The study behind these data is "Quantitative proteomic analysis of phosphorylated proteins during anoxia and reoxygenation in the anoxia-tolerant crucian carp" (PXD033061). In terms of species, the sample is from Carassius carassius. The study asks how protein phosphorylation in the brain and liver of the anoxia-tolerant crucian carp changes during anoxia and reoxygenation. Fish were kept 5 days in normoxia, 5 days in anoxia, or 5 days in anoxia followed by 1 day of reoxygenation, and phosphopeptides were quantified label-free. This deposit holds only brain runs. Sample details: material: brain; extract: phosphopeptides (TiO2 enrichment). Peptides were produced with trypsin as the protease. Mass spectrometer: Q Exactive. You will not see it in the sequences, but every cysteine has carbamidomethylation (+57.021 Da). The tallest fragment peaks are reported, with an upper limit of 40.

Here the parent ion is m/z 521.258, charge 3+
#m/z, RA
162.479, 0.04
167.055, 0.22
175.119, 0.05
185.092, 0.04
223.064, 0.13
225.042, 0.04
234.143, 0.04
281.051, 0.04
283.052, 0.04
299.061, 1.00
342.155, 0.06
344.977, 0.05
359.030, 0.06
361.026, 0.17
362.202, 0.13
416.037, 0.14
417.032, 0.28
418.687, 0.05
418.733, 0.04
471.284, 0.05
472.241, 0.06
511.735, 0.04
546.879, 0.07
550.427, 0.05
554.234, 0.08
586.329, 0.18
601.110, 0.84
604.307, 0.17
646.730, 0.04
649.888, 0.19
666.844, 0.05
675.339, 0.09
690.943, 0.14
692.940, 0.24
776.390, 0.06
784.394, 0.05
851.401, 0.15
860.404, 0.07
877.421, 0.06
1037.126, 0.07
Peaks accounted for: 234.143 [y2], 362.202 [y4], 554.234 [b5-H2O], 604.307 [y6], 675.339 [y7], 776.390 [y8], 860.404 [y9-NH3], 877.421 [y9]
Leading candidate: ETGFHLTTANQGASK - 0.90
Molecular formula: C66H104N20O24
Theoretical neutral mass: 1560.7532 Da
Share of listed intensity explained: 13%
Bond coverage: 6 of 14
Observed mass: 1560.752 Da
Order not fixed by the main ion series: E1-L6, N10-Q11, G12-A13, S14-K15